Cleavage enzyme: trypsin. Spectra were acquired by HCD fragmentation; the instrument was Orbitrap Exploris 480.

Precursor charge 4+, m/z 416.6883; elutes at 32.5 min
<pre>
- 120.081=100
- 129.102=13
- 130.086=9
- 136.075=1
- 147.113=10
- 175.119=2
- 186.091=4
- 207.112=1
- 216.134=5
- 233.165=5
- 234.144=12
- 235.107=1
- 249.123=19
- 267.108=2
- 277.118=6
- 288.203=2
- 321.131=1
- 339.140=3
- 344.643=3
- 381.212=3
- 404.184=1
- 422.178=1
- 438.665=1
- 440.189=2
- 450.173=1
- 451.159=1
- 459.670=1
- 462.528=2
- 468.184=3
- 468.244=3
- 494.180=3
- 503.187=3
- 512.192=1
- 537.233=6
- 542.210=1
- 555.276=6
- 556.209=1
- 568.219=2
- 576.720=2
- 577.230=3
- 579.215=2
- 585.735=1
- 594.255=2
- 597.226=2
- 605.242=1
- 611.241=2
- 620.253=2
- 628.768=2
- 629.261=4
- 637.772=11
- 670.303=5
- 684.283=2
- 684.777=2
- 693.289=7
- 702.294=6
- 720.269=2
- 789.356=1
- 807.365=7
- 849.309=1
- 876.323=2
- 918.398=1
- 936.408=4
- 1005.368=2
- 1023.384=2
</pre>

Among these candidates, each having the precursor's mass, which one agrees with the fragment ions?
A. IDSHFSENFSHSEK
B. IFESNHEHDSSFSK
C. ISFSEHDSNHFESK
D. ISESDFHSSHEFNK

B

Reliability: 0.99
Fragment matches: {"120.08": "imm F", "129.10": "y1-18", "130.09": "y1-17", "147.11": "y1", "207.11": "int SF-28", "216.13": "y2-18", "233.17": "a2", "234.14": "y2", "235.11": "int SF", "249.12": "int FE-28", "267.11": "int HE", "277.12": "int FE", "321.13": "int SNH-18", "339.14": "int SNH", "381.21": "y3", "404.18": "y7^2", "468.18": "int ESNH", "468.24": "y4", "537.23": "y9^2", "555.28": "y5", "594.26": "y10^2", "628.77": "y11-18^2", "629.26": "y11-17^2", "637.77": "y11^2", "670.30": "y6", "693.29": "y12-18^2", "702.29": "y12^2", "789.36": "y7-18", "807.37": "y7", "918.40": "y8-18", "936.41": "y8"}